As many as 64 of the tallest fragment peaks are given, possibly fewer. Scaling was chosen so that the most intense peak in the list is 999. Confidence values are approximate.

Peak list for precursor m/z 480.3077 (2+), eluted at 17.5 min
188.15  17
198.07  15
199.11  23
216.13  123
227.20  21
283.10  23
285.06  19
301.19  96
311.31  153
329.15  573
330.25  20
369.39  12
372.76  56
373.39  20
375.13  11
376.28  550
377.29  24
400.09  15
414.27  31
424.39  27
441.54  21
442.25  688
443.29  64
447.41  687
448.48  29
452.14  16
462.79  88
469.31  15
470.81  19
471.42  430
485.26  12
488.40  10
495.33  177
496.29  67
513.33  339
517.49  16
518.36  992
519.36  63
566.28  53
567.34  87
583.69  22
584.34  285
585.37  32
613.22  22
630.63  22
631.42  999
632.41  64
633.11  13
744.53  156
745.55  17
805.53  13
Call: NTIIAAK[+229.1629]
Confidence: 95%
Competing matches: none
Formula: C40[13C]4H79N10[15N]O12
Error: -0.6 ppm
Matched intensity: 92%
Measured neutral mass: 958.601 Da
Order not fixed by the main ion series: N1-T2
Fragment assignments: 199.11: b2-NH3; 216.13: b2; 301.19: a3; 311.31: b3-H2O; 329.15: b3; 372.76: y5(2+); 376.28: y1; 377.29: y1 iso1; 424.39: b4-H2O; 442.25: b4; 443.29: b4 iso1; 447.41: y2; 448.48: y2 iso1; 471.42: precursor-H2O(2+); 495.33: b5-H2O; 513.33: b5; 518.36: y3; 519.36: y3 iso1; 566.28: b6-H2O; 567.34: b6-NH3; 584.34: b6; 585.37: b6 iso1; 631.42: y4; 632.41: y4 iso1; 744.53: y5; 745.55: y5 iso1

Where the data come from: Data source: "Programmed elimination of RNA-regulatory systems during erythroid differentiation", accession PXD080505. The study covers Homo sapiens and Mus musculus. Sample details: material: sorted blood reticulocytes; method: TMT multiplexed, SPS-MS3 with FAIMS; fraction: BPRP fraction 12. Protease for the digest: trypsin. Fragmentation by CID. The fragment scans are low resolution (about ±0.5 m/z).